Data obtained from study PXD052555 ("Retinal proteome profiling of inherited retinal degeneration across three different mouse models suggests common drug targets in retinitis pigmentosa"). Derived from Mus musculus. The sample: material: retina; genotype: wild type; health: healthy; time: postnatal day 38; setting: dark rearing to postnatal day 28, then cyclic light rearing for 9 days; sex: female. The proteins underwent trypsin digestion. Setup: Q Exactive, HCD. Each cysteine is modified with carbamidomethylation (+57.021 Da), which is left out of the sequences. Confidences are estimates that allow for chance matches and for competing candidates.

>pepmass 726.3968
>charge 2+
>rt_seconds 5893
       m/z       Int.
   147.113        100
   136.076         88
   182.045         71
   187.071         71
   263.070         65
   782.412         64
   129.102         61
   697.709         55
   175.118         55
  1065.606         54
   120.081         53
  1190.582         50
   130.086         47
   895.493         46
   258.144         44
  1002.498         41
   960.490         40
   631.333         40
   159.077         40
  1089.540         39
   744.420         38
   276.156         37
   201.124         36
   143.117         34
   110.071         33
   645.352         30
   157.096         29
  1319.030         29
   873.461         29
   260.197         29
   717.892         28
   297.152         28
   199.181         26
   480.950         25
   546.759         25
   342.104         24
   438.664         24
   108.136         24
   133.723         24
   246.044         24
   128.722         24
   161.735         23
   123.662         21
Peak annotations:
mz,ion
110.071,imm(H)
129.102,y1-H2O
130.086,y1-NH3
147.113,y1
159.077,a2
187.071,b2
258.144,y2-H2O
276.156,y2
645.352,y5
717.892,parent-NH3(2+)
782.412,y6
895.493,y7
1065.606,y9
Best match: GELSGLLHQLQEK
Match probability: 99%
Elemental formula: C63H106N18O21
Theoretical neutral mass: 1450.7780 Da
Precursor mass error: +0.7 ppm
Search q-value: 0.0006
Protein match: Kinectin (Ktn1, Q61595)
Protein positions: 328-340
Species: Mus musculus
Neutral mass: 1450.779 Da
Order not shown by the fragments: G1-E2, L3-S4, G5-L6, Q9-Q11